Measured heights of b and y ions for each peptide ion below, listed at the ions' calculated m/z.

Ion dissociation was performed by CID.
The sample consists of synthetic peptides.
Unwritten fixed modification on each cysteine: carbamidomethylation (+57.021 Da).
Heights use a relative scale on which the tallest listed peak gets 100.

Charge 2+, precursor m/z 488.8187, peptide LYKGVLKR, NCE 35
175.119 <14> y(1)
277.155 <6> b(2)
286.698 <2> y(5)++
303.214 <5> y(2)
350.745 <72> y(6)++
405.250 <2> b(3)
416.298 <17> y(3)
432.277 <40> y(7)++
462.271 <5> b(4)
515.366 <9> y(4)
561.340 <7> b(5)
572.388 <100> y(5)
674.424 <6> b(6)
700.483 <47> y(6)
802.519 <7> b(7)
863.546 <2> y(7)

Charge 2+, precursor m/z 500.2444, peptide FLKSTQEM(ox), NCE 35
166.053 <9> y(1)
261.160 <28> b(2)
295.096 <12> y(2)
389.255 <12> b(3)
417.721 <4> b(7)++
423.154 <7> y(3)
426.710 <2> y(7)++
476.287 <5> b(4)
524.202 <4> y(4)
577.334 <6> b(5)
611.234 <32> y(5)
705.393 <24> b(6)
739.329 <100> y(6)
834.436 <23> b(7)
852.413 <5> y(7)

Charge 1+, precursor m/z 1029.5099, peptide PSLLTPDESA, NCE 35
298.176 <1> b(3)
306.130 <1> y(3)
411.260 <9> b(4)
512.308 <35> b(5)
518.209 <100> y(5)
609.361 <4> b(6)
619.257 <47> y(6)
724.388 <22> b(7)
732.341 <14> y(7)
845.425 <10> y(8)
853.430 <28> b(8)
932.457 <2> y(9)
940.462 <22> b(9)

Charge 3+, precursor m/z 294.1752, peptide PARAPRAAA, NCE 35
90.055 <2> y(1)
163.103 <2> b(3)++
198.621 <2> b(4)++
232.129 <2> y(3)
247.148 <1> b(5)++
278.664 <4> y(6)++
325.198 <4> b(3)
356.714 <11> y(7)++
360.717 <3> b(7)++
388.230 <7> y(4)
392.233 <100> y(8)++
396.235 <42> b(4)
485.283 <2> y(5)

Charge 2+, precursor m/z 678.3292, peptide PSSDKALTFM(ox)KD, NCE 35
262.140 <23> y(2)
387.151 <26> b(4)
409.175 <13> y(3)
474.245 <29> b(9)++
515.246 <32> b(5)
547.763 <26> b(10)++
556.244 <19> y(4)
586.283 <35> b(6)
611.810 <100> b(11)++
629.803 <45> y(11)++
657.291 <74> y(5)
699.367 <35> b(7)
770.375 <23> y(6)
800.415 <23> b(8)
841.412 <16> y(7)
947.483 <19> b(9)
969.507 <19> y(8)
1084.534 <10> y(9)
1094.519 <19> b(10)
1171.566 <6> y(10)